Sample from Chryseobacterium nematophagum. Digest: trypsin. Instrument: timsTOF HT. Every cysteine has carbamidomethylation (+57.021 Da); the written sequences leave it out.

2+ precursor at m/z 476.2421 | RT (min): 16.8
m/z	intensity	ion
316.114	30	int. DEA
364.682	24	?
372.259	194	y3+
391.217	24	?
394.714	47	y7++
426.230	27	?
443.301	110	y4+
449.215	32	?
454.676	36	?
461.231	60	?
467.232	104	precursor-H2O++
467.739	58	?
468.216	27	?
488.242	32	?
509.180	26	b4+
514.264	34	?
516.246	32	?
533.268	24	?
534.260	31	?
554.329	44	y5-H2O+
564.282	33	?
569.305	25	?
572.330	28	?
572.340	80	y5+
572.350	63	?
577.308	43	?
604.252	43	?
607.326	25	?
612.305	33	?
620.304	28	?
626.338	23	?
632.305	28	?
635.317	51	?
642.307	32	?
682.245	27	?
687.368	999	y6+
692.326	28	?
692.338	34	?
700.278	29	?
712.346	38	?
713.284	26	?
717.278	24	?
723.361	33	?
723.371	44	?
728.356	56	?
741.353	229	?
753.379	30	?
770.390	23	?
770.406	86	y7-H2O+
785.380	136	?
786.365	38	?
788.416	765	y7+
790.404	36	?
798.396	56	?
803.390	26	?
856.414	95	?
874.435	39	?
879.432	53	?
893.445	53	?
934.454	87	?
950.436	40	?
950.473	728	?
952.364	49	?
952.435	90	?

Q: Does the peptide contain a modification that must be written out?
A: Modifications to report: none.

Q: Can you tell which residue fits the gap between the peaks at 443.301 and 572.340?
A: The gap is 129.039, which matches glutamate (E), residue mass 129.043.

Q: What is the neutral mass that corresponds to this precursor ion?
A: Neutral mass: 950.470 Da; formula: (m/z − 1.00728) × 2.

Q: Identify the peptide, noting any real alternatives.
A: {"YTDEAPKK": "near certain"}